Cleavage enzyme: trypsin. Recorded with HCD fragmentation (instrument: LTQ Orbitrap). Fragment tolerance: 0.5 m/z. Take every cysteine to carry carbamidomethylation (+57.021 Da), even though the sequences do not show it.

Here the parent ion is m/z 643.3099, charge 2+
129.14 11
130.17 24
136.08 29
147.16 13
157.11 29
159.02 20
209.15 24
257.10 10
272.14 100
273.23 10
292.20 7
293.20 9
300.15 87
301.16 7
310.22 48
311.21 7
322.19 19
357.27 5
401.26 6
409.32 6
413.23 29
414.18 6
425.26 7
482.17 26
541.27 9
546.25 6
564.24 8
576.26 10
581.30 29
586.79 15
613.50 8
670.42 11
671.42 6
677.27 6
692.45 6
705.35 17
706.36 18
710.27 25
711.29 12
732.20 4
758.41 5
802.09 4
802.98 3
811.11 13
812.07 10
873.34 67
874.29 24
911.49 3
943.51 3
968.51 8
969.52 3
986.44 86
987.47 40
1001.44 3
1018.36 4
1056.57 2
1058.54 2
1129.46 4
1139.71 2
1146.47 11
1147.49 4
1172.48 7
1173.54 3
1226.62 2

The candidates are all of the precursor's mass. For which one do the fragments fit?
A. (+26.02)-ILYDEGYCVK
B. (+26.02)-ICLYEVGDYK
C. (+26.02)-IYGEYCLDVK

Answer: B ((+26.02)-ICLYEVGDYK).

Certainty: probable
Annotated peaks:
* 129.14 = y1-18
* 130.17 = y1-17
* 136.08 = immonium Y
* 147.16 = y1
* 272.14 = a2
* 292.20 = y2-18
* 293.20 = y2-17
* 300.15 = b2
* 310.22 = y2
* 413.23 = b3
* 414.18 = b3 isotope
* 425.26 = y3
* 482.17 = y4
* 564.24 = y5-17
* 576.26 = b4
* 581.30 = y5
* 677.27 = a5
* 692.45 = y6-18
* 705.35 = b5
* 710.27 = y6
* 711.29 = y6 isotope
* 873.34 = y7
* 874.29 = y7 isotope
* 968.51 = y8-18
* 986.44 = y8
* 987.47 = y8 isotope
* 1129.46 = y9-17
* 1146.47 = y9
* 1147.49 = y9 isotope